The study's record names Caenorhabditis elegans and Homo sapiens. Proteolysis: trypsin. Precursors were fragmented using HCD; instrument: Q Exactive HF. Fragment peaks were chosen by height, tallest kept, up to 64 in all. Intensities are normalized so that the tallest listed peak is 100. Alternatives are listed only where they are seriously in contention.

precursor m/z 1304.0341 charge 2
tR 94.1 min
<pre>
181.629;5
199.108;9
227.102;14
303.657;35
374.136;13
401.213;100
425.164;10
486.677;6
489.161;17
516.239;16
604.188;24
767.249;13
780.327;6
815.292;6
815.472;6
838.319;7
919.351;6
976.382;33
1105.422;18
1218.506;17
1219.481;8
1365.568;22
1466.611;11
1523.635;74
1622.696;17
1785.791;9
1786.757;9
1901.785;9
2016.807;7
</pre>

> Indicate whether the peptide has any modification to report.
Yes: oxidation on M5 and carbamidomethylation on C16.

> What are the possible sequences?
* FAPEM(ox)DDYVGTFLEGC(cam)QDDPER | confident, 99%

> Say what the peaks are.
- internal-PE-CO, 199.108
- internal-PE, 227.102
- internal-PEM(ox), 374.136
- y3, 401.213
- internal-PEM(ox)D, 489.161
- y4, 516.239
- internal-PEM(ox)DD, 604.188
- internal-PEM(ox)DDY, 767.249
- y7, 919.351
- y8, 976.382
- y9, 1105.422
- y10, 1218.506
- y11, 1365.568
- y12, 1466.611
- y13, 1523.635
- y14, 1622.696
- y15, 1785.791

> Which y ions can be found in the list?
y3, y4, y7, y8, y9, y10, y11, y12, y13, y14 and y15.

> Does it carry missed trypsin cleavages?
No, none.

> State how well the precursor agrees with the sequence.
The deviation from the calculated m/z of 1304.0361 is -1.6 ppm.